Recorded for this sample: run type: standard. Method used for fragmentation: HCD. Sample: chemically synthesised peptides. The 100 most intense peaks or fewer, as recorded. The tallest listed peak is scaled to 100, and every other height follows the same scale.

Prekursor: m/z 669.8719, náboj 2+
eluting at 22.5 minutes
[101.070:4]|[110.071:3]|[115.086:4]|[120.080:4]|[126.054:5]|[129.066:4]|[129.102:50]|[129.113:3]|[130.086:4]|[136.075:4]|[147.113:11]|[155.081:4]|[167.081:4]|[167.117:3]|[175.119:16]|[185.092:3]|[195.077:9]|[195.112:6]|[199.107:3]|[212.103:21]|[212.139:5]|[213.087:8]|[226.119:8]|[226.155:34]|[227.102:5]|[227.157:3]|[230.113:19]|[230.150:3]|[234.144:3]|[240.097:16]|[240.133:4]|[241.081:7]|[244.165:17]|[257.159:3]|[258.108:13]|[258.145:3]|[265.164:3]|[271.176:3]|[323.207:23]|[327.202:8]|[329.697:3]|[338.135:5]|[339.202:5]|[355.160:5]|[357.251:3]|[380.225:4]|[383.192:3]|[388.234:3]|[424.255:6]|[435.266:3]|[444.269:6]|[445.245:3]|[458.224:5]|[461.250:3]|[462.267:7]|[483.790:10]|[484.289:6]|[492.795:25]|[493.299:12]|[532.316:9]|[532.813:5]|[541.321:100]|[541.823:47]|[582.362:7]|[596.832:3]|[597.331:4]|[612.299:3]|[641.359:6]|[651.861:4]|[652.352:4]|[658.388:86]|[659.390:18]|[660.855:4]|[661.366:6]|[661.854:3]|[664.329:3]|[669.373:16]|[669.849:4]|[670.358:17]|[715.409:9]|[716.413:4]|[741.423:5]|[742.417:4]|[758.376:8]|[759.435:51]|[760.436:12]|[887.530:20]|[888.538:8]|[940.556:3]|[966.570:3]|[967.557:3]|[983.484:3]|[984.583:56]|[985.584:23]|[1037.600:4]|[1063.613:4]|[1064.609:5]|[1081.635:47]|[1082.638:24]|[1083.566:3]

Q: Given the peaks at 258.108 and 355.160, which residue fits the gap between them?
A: gap=97.052; residue=proline (P); residue mass=97.053

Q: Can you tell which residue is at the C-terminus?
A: Arginine, i.e. R.

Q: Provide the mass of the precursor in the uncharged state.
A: Evaluating 2 × (m/z − 1.00728) gives 1337.729 Da.

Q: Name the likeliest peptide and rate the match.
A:
#1 QEPPKTPVSSLR [0.99]

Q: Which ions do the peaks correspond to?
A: 541.321 is y(10)^2+ | 658.388 is y(6) | 984.583 is y(9) | 759.435 is y(7) | 541.823 is y(10)^2+ isotope | 1081.635 is y(10) | 226.155 is internal PK | 492.795 is y(9)^2+ | 1082.638 is y(10) isotope | 323.207 is internal PPK | 985.584 is y(9) isotope | 887.530 is y(8) | 230.113 is a(2) | 659.390 is y(6) isotope | 175.119 is y(1) | 240.097 is b(2)-18 | 258.108 is b(2) | 760.436 is y(7) isotope | 493.299 is y(9)^2+ isotope | 483.790 is y(9)-18^2+ | 532.316 is y(10)-18^2+ | 888.538 is y(8) isotope | 327.202 is internal PKT | 241.081 is b(2)-17 | 462.267 is y(4) | 424.255 is internal PPKT | 444.269 is y(8)^2+ | 195.112 is internal PP | 641.359 is y(6)-17 | 484.289 is y(9)-18^2+ isotope | 355.160 is b(3) | 532.813 is y(10)-18^2+ isotope | 741.423 is y(7)-18 | 1064.609 is y(10)-17 | 338.135 is b(3)-17 | 227.102 is internal EP | 212.139 is internal KT-18 | 101.070 is a(1) | 380.225 is y(7)^2+ | 597.331 is y(11)-17^2+ | 167.117 is internal PP-28 | 967.557 is y(9)-17 | 199.107 is internal TP | 445.245 is y(4)-17 | 435.266 is y(8)-18^2+ | 596.832 is y(11)-18^2+ | 271.176 is y(2)-17 | 664.329 is b(6)-17 | 966.570 is y(9)-18 | 227.157 is internal PK isotope | 129.113 is immonium R | 230.150 is internal KT | 329.697 is y(6)^2+

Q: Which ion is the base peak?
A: m/z 541.321 corresponds to y(10)^2+, i.e. the last 10 residues (PPKTPVSSLR), charge 2+.

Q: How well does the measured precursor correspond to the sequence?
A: The expected m/z is 669.8724, making the error -0.8 ppm.